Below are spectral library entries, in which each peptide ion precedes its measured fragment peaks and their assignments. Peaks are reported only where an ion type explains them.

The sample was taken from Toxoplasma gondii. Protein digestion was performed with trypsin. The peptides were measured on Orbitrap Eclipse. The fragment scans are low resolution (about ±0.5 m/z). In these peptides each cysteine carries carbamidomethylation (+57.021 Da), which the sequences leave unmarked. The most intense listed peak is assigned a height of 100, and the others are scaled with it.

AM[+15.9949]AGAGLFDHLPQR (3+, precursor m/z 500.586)
110.02	25	H immonium
120.06	23	F immonium
175.11	19	y(1)
191.09	9	a(2)
201.07	11	b(2)-H2O
219.11	35	b(2)
383.30	19	y(6)++ or y(3)-NH3
400.25	100	y(3)
401.23	28	y(3) M+1
456.96	22	y(7)++
513.41	47	y(4) or y(8)++
542.02	32	y(9)++
577.56	16	y(10)++
588.40	13	b(7)
606.09	60	y(11)++
641.51	80	y(12)++
650.40	47	y(5)
651.43	20	y(5) M+1
765.51	28	y(6)
766.48	13	y(6) M+1
912.57	33	y(7)
913.66	17	y(7) M+1
Conf.: 99%

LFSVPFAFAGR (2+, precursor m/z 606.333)
120.07	16	F immonium
157.13	2	y(1)-H2O
175.18	5	y(1)
215.15	3	y(2)-NH3
233.19	27	a(2)
261.16	20	b(2)
303.30	3	y(3)
330.24	34	b(3)-H2O
348.18	16	b(3)
383.39	14	y(7)++
419.24	3	a(4)
429.25	6	b(4)-H2O
450.28	4	y(4)
521.36	5	y(5)
668.40	5	y(6)
669.38	2	y(6) M+1
748.46	4	y(7)-NH3
749.46	2	y(7)-NH3 M+1
765.49	100	y(7)
766.50	42	y(7) M+1
864.57	6	y(8)
865.61	3	y(8) M+1
951.58	32	y(9)
952.64	15	y(9) M+1
1098.73	3	y(10)
1099.70	2	y(10) M+1
Conf.: 99%

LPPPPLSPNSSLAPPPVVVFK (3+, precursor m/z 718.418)
120.06	21	F immonium
211.18	11	b(2)
276.17	10	y(2)-H2O
393.25	21	y(3)
441.97	50	y(8)++
492.22	22	y(4) or b(10)-H2O++
502.35	12	b(5)
535.54	13	b(11)-H2O++
636.36	11	b(13)++
684.47	8	b(7)-H2O
688.46	16	y(6)
702.49	26	b(7)
703.53	11	b(7) M+1
785.60	29	y(7)
786.54	10	y(7) M+1
882.61	100	y(8)
883.62	47	y(8) M+1
953.73	25	y(9)
954.63	13	y(9) M+1
1069.68	36	b(11)-H2O
1070.67	12	b(11)-H2O M+1
1087.72	19	b(11)
1088.69	13	b(11) M+1
1271.77	8	b(13)
Conf.: 99%